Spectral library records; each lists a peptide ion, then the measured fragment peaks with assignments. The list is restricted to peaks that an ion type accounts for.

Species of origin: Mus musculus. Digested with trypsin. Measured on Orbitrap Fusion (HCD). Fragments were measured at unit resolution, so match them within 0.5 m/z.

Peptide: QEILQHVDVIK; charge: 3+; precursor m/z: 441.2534
129.1 100 y1-18
147.0 66 y1
240.2 21 b2-18
258.2 19 b2
260.2 23 y2
355.5 14 y6^2 or y9^3
359.2 17 y3
366.2 16 b6-18^2
473.4 76 b8-18^2
474.3 30 y4
476.5 24 y8^2
573.3 16 y5
588.5 16 b10^2 or y10-18^2
692.4 8 y6-18
693.4 19 y6-17
710.4 29 y6
711.4 14 y6 13C
838.6 5 y7
934.4 2 y8-17
945.5 3 b8-18
946.4 9 b8-17
951.6 6 y8
How sure: 99%

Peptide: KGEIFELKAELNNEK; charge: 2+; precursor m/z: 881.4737
129.1 37 y1-18
147.2 17 y1
258.1 10 y2-18
390.3 11 y3
428.5 16 b4
504.1 15 y4
594.4 27 y10^2
817.5 100 y7 or b7
945.5 37 y8 or b8
1058.7 34 y9
1059.6 24 y9 13C
1258.7 17 b11
1334.8 20 y11
1335.7 9 y11 13C
1354.8 6 b12-18
1559.9 2 y13-17
1616.8 6 y14-17
How sure: 99%